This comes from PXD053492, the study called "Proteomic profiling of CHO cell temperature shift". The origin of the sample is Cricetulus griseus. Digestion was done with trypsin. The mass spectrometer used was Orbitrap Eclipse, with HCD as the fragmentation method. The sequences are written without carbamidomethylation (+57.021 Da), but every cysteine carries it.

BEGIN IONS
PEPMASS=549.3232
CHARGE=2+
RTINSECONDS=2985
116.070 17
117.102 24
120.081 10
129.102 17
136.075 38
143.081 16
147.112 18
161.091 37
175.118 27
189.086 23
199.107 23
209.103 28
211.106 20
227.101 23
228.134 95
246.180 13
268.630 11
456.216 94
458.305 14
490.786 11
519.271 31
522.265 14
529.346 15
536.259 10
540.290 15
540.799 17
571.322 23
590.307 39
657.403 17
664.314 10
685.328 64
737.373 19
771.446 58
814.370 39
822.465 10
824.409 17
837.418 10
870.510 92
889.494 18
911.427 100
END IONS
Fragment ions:
| m/z | ion |
|---|---|
| 228.134 | b_2 |
| 870.510 | y_8 |
| 771.446 | y_7 |
| 175.118 | y_1 |
| 211.106 | b_2-NH3 |
| 657.403 | y_6 |
| 529.346 | y_5 |
| 458.305 | y_4 |
Possible peptides:
1. VQVNQAAVLR (high)
Elemental formula: C47H84N16O14
Monoisotopic mass: 1096.6353 Da
Precursor error: -3.1 ppm
Intensity explained: 29%